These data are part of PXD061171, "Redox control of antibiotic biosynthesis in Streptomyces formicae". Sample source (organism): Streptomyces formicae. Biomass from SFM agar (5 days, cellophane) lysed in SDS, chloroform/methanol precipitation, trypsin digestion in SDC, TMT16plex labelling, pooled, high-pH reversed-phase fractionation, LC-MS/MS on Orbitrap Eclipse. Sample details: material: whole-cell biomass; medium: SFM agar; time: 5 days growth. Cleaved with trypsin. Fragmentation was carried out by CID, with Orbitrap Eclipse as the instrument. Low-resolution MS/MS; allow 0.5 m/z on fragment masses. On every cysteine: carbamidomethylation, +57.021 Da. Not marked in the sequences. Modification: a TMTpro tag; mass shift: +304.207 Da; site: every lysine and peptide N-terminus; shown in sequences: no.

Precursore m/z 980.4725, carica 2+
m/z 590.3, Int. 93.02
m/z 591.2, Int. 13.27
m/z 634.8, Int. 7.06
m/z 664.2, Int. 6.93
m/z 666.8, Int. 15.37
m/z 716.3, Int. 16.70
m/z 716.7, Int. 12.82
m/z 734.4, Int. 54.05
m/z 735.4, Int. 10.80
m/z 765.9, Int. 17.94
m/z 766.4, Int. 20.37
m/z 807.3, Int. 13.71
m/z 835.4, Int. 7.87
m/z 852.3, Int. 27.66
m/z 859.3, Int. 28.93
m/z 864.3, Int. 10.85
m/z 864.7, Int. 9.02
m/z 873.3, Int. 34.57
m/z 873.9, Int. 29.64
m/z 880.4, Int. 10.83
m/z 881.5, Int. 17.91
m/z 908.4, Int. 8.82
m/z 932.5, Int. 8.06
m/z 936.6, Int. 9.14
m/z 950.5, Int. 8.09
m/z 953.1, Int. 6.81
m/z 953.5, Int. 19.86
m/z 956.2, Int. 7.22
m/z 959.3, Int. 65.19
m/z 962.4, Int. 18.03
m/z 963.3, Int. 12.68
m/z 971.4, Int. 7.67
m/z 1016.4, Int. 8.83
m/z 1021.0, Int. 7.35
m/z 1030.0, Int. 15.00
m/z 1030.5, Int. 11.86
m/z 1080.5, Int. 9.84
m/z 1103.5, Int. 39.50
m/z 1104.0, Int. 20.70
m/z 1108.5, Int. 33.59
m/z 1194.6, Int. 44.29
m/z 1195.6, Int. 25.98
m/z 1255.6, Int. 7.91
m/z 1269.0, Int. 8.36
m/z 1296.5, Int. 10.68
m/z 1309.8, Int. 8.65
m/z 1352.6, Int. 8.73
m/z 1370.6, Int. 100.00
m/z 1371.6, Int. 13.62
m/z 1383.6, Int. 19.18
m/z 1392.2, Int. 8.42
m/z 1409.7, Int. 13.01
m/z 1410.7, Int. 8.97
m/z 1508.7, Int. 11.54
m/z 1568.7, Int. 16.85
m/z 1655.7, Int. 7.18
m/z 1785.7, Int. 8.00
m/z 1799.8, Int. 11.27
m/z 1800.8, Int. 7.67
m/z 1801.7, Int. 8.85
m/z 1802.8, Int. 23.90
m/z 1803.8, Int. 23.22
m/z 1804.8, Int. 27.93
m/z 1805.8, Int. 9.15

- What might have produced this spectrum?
  SNASSEVEFDGTWAR
Probability correct: 0.99

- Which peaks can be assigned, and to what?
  {"y5": 590.3, "y5 isotope": 591.2, "b4": 664.2, "b5-NH3": 734.4, "b5-NH3 isotope": 735.4, "y7-NH3": 835.4, "y7": 852.3, "b6": 880.4, "b7-NH3": 962.4, "b7-NH3 isotope": 963.3, "prec-H2O^2": 971.4, "y9": 1080.5, "b8": 1108.5, "b9": 1255.6, "y11": 1296.5, "b10-H2O": 1352.6, "b10": 1370.6, "b10 isotope": 1371.6, "y12": 1383.6, "b11-H2O": 1409.7, "b11-H2O isotope": 1410.7, "y14": 1568.7, "b14": 1785.7}

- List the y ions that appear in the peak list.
  y5, y7, y9, y11, y12 and y14.

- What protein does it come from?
  Acyl-CoA dehydrogenase family protein (J4032_10985, A0ABY3WIM6), residues 268 to 282; it is shared, with other genes numbering 1.